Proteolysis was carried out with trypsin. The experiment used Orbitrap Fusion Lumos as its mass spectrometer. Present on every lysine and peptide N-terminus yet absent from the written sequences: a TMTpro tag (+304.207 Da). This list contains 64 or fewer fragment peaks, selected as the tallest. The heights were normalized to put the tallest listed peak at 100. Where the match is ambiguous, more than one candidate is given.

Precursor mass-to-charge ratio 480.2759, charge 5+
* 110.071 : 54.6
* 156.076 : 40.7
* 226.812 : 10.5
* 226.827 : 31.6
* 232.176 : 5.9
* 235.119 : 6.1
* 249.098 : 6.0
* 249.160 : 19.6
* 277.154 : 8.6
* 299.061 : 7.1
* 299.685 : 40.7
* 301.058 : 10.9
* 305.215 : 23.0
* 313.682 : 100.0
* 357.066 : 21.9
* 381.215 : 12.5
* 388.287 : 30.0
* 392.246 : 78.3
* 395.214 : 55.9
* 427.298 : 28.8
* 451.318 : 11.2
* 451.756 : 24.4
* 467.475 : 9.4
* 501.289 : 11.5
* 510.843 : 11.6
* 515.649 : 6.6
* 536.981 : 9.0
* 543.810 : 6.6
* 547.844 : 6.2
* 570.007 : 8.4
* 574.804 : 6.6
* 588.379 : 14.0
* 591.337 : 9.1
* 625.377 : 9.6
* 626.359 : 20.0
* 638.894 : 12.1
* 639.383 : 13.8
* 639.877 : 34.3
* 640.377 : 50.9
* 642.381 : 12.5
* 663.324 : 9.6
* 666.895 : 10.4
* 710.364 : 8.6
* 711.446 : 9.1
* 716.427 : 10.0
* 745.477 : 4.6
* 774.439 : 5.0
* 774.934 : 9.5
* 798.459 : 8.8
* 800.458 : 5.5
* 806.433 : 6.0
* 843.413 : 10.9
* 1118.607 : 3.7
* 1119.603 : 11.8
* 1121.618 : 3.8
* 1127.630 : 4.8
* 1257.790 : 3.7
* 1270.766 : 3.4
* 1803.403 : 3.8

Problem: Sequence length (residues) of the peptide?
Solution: A total of 12 residues.

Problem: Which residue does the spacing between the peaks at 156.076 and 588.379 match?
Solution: A gap of 432.303 fits lysine (K) with a TMTpro tag, residue mass 432.302.

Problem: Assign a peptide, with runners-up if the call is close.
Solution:
1) SPHYIVM[Oxidation]NDKKH, probability 0.99

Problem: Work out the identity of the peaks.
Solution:
imm H 110.071
y(1) 156.076
int(PH) 235.119
int(YI-CO) 249.160
int(YI) 277.154
cleaved tag 305.215
b(3)++ 313.682
b(1) 392.246
b(4)++ 395.214
b(5)++ 451.756
parent-CH4SO^5 467.475
b(6)++ 501.289
y(3)++ 510.843
y(8)+++ 536.981
b(7)++ 574.804
y(2) 588.379
y(9)+++ 591.337
y(5)++ 625.377
b(3) 626.359

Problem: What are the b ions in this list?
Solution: b1, b3, b4, b5, b6 and b7.